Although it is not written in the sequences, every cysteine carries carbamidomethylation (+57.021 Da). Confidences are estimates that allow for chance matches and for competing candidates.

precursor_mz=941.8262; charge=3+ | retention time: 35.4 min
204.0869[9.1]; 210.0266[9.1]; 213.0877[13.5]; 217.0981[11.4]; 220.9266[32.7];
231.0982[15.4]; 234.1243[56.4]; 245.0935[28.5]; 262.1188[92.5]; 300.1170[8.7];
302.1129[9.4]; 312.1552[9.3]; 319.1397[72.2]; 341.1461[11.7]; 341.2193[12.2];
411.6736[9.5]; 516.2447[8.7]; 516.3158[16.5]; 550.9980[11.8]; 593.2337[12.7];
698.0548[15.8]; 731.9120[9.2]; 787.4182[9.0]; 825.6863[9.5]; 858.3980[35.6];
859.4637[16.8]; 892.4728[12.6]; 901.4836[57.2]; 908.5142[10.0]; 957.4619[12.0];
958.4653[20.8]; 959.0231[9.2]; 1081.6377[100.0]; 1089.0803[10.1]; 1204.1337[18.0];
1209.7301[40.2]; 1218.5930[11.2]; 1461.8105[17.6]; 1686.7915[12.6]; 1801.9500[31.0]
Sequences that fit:
1. NFGVTEFINPNEHDKPIQQVIIDR, probability 0.90
PTMs: none; Calculated mass: 2822.4351 Da; Intensity explained: 67%; Bond coverage: 7 of 23; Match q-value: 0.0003
Peak identities:
516.3158,y4
1081.6377,y9
1209.7301,y10
1461.8105,y12
1801.9500,y15
901.4836,y15++
262.1188,b2
319.1397,b3
787.4182,y13-NH3++
892.4728,y15-H2O++
245.0935,b2-NH3
302.1129,b3-NH3
234.1243,a2
213.0877,int TE-H2O
231.0982,int TE
341.1461,int PNE
341.2193,int QVI
593.2337,int PNEHD

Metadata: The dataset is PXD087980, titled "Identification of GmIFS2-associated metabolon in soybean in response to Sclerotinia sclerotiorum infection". Species sampled: Glycine max. Experimental condition: strain: Williams 82; material: stem; genotype: GmIFS2-YFP transgenic; treatment: Sclerotinia sclerotiorum infection; extract: anti-GFP co-immunoprecipitation. enzyme=trypsin. The peptides were measured on Q Exactive.